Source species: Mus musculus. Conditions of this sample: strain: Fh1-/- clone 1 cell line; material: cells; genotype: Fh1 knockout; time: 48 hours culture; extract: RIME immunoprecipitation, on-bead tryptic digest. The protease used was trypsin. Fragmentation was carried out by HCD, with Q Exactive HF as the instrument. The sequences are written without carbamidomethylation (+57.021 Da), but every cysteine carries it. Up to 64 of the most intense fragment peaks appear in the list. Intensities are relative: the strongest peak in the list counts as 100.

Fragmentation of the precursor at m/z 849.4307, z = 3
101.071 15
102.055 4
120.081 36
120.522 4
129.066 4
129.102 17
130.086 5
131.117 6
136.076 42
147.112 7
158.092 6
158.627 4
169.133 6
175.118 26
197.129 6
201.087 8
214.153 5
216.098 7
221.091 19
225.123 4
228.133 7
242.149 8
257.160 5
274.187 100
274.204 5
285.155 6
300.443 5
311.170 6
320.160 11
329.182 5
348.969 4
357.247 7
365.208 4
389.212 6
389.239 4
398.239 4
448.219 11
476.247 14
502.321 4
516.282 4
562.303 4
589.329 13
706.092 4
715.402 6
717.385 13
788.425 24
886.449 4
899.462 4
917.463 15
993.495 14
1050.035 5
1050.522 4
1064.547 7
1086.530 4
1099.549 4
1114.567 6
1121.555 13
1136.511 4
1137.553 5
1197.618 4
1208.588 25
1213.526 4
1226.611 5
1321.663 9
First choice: not identified